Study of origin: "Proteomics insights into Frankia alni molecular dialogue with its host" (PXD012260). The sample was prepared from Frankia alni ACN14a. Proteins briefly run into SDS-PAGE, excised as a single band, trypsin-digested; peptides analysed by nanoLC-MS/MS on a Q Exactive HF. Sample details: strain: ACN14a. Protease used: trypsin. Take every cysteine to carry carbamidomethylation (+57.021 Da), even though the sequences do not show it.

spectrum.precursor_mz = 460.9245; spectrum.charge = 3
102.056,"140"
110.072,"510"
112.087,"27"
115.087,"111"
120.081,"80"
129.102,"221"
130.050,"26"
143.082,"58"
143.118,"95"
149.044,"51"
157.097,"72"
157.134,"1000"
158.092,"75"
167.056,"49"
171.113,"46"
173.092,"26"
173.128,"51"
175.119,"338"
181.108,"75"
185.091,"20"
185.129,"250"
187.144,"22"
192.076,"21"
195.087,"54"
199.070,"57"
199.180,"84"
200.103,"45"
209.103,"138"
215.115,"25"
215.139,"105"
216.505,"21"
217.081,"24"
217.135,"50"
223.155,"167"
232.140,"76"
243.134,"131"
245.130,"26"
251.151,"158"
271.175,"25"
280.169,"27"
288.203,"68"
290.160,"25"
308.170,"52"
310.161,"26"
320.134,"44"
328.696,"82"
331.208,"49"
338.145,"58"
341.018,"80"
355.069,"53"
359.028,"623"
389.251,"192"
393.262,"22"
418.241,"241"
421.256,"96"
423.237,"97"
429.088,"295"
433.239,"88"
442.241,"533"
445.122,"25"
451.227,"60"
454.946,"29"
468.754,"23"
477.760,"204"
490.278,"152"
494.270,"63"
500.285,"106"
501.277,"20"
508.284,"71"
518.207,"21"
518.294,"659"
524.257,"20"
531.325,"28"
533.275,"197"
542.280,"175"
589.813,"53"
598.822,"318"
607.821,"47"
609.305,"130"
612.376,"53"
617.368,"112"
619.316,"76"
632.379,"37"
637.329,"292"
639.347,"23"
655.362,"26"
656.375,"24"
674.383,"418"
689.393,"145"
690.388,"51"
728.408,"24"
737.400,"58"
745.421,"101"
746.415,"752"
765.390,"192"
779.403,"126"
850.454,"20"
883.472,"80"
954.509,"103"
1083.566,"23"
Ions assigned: 157.134 is a2; 746.415 is y8; 442.241 is y9++; 110.072 is H immonium; 175.119 is y1; 598.822 is y12++; 185.129 is b2; 418.241 is y4; 129.102 is int. VG-CO; 477.760 is y10++; 533.275 is y11-H2O++; 542.280 is y11++; 689.393 is y7; 102.056 is E immonium; 209.103 is int. AH; 243.134 is int. IE; 215.139 is int. TI; 954.509 is y10; 433.239 is y9-H2O++; 883.472 is y9; 232.140 is y2; 158.092 is y1-NH3; 181.108 is int. AH-CO; 157.097 is int. VG; 451.227 is int. IEAH; 338.145 is int. EAH; 195.087 is int. HG; 589.813 is y12-H2O++; 331.208 is y3; 320.134 is int. EAH-H2O; 531.325 is y5; 112.087 is R-NH3 immonium; 655.362 is y13++; 215.115 is y2-NH3; 728.408 is y8-H2O; 468.754 is y10-H2O++; 187.144 is int. TI-CO
Top hit: ALIEAHGGTISVGR (high, 99%)
PTMs: none | Chemical formula: C59H101N19O19 | Calculated mass: 1379.7521 Da | Precursor mass error: -0.3 ppm | Intensity explained: 52% | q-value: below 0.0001 | Source protein: histidine kinase (FRAAL5212, Q0RFA2) | Position in protein: 348-361 | Species: Frankia alni | Order not shown by the fragments: G8-T9